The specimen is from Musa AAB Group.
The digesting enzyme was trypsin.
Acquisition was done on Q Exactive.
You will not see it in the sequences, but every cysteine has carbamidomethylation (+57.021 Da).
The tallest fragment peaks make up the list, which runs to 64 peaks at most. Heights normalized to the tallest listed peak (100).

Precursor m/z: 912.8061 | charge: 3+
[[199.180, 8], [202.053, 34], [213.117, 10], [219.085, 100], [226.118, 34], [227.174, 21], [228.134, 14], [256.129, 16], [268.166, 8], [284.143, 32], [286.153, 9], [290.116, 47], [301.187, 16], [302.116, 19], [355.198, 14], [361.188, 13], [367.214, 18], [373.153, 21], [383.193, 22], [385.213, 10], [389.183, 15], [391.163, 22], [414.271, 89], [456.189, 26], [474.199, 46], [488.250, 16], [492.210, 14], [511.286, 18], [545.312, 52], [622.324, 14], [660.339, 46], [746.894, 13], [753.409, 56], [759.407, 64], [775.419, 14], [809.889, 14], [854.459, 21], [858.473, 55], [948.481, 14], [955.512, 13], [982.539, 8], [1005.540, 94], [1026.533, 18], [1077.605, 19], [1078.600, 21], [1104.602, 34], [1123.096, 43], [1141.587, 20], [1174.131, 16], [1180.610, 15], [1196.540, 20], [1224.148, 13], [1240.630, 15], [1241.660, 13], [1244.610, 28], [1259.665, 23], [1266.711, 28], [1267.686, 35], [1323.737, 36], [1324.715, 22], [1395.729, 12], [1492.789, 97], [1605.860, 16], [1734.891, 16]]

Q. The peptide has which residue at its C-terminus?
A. K (lysine).

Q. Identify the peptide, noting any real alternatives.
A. AM[Oxidation]ATTPADVKELPGAYVFVVDMPGLK
ID confidence: very strong

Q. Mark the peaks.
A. y_4+ (414.27), y_5+ (545.31), y_6+ (660.34), y_7+ (759.41), y_8+ (858.47), y_9+ (1005.54), y_10+ (1104.60), y_11+ (1267.69), y_13+ (1395.73), y_14+ (1492.79), y_14++ (746.89), y_15+ (1605.86), y_16+ (1734.89), y_21++ (1123.10), y_23++ (1224.15), y_24++ (1259.67), b_3+ (290.12), b_4+ (391.16), b_5+ (492.21), b_12+ (1244.61), b_3-CH4SO+ (226.12), b_4-H2O+ (373.15), b_5-H2O+ (474.20), b_12-CH4SO+ (1180.61), internal LPG (268.17), internal PADV (383.19), internal PGAY (389.18), internal PGAYV (488.25), internal PADVK (511.29)